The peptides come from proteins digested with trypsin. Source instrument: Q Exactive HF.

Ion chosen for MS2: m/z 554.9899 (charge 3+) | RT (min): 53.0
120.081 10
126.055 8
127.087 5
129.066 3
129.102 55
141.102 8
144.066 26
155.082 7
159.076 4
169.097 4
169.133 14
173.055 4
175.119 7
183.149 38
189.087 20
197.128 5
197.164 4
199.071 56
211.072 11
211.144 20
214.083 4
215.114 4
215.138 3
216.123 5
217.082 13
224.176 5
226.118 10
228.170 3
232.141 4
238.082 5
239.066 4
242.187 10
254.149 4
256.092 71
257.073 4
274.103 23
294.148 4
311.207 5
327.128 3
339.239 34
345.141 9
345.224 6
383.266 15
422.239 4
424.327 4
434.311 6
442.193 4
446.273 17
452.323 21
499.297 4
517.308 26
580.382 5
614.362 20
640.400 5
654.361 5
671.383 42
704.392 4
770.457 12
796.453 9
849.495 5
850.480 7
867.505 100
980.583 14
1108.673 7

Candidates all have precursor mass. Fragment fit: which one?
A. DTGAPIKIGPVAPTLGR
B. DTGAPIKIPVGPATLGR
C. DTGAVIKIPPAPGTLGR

Option B: DTGAPIKIPVGPATLGR. Matching the b and y ions to the spectrum gives 13 for A, 15 for B and 8 for C.

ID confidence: 99%
Peak assignments:
m/z 127.087: int. GP-CO
m/z 129.066: int. GA
m/z 141.102: int. AP-CO
m/z 155.082: int. GP
m/z 159.076: int. TG
m/z 169.097: int. AP
m/z 169.133: int. PV-CO
m/z 175.119: y1
m/z 183.149: int. PI-CO
m/z 189.087: a2
m/z 197.128: int. PV
m/z 199.071: b2-H2O
m/z 211.144: int. PI
m/z 215.114: y2-NH3
m/z 215.138: int. TL
m/z 217.082: b2
m/z 226.118: int. GAP
m/z 232.141: y2
m/z 242.187: int. IK
m/z 254.149: int. PVG
m/z 256.092: b3-H2O
m/z 274.103: b3
m/z 327.128: b4-H2O
m/z 339.239: int. PIK
m/z 345.141: b4
m/z 345.224: y3
m/z 422.239: int. PVGPA
m/z 442.193: b5
m/z 446.273: y4
m/z 452.323: int. PIKI
m/z 499.297: y5-H2O
m/z 517.308: y5
m/z 614.362: y6
m/z 654.361: y7-NH3
m/z 671.383: y7
m/z 770.457: y8
m/z 796.453: b8
m/z 849.495: y9-H2O
m/z 850.480: y9-NH3
m/z 867.505: y9
m/z 980.583: y10